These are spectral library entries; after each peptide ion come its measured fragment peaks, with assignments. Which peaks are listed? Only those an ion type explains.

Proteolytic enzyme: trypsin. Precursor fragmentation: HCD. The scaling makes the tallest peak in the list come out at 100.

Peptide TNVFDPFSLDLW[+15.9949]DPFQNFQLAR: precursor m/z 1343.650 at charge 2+
```
• 186.123  4 = internal NV-CO
• 198.086  4 = b2-H2O
• 199.071  4 = b2-NH3
• 201.123  4 = internal SL
• 214.118  5 = internal NV
• 216.098  62 = b2
• 217.133  20 = internal PF-CO
• 242.150  5 = internal QL
• 245.128  16 = internal PF
• 246.156  6 = y2
• 263.102  5 = internal FD
• 297.155  4 = b3-H2O
• 314.150  10 = internal PFS-H2O
• 315.166  21 = b3
• 332.160  16 = internal PFS
• 359.240  5 = y3
• 360.155  5 = internal FDP
• 362.173  4 = internal VFD
• 373.188  4 = internal PFQ
• 447.188  4 = internal DPFS
• 487.299  6 = y4
• 560.273  17 = internal PFSLD
• 731.378  5 = y6-NH3
• 748.410  6 = y6
• 762.357  4 = internal PFQNFQ
• 876.464  5 = y7
• 1103.551  7 = y9-NH3
• 1120.589  100 = y9
• 1235.605  11 = y10
• 1419.676  5 = y11-H2O
• 1437.688  8 = y11
• 1665.797  6 = y13
• 1666.804  8 = y13 isotope
• 1778.888  3 = y14
• 1865.911  5 = y15
• 2110.060  9 = y17
```
How sure: 90%